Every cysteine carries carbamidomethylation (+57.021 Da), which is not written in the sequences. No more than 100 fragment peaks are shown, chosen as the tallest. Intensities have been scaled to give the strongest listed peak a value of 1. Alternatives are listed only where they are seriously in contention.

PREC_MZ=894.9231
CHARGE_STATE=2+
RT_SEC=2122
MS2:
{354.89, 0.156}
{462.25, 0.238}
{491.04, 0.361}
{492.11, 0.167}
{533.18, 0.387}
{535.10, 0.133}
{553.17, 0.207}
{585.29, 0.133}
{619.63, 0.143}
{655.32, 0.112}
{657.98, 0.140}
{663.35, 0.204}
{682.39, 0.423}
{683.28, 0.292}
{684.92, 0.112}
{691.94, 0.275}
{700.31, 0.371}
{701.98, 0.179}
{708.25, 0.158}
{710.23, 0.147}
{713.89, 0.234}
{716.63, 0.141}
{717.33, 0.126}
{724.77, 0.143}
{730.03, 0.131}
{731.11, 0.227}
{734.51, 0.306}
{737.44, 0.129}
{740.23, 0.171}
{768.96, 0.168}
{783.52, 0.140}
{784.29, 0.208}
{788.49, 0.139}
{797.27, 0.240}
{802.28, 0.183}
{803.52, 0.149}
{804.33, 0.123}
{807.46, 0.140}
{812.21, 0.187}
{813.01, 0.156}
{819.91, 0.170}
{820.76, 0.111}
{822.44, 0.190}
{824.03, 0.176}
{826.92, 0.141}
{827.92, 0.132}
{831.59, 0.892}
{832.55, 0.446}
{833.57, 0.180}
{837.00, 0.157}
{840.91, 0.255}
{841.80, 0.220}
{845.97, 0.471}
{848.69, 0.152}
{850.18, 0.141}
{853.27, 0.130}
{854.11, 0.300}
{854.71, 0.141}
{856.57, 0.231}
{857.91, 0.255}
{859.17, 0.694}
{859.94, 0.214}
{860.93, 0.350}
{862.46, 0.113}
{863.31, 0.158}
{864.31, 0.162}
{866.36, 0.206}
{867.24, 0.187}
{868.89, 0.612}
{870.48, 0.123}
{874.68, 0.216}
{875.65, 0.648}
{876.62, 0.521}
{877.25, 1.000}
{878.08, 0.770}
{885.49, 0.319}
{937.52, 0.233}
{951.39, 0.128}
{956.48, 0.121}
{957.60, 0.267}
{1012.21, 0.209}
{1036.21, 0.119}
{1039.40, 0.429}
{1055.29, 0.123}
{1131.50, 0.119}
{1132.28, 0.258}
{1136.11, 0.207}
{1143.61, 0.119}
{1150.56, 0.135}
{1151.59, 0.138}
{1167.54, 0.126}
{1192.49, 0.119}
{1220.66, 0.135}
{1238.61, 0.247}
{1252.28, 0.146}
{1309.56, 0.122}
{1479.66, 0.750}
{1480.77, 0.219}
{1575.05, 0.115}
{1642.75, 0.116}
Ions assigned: 553.17 is y4, 682.39 is y5, 797.27 is y6, 1039.40 is y10, 1167.54 is y11, 1238.61 is y12, 1309.56 is y13, 655.32 is y13^2+, 734.51 is y15^2+, 807.46 is b9, 864.31 is b10, 1479.66 is b16, 1642.75 is b17, 1150.56 is y11-NH3, 462.25 is b5-H2O, 533.18 is b6-H2O, 885.49 is precursor-H2O^2+, 1480.77 is b16 isotope
Best match: (-17.03)-QPIGTAAQGGGADEKDYK
Confidence in the match: firm
Alternative assignments: none
Mods: cyclisation to pyroglutamate on the N-terminus
Molecular formula: C76H117N21O29
Precursor mass error: -0.5 ppm
Explained intensity: 20%
Bond coverage: 12 of 17
Observed mass: 1787.832 Da
Stretches of unproven order: Q1-I3, G4-T5, G11-A12, K15-D16

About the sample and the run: Digestion protease: trypsin. The experiment used CID for fragmentation. MS2 resolution: low (0.5 m/z tolerance).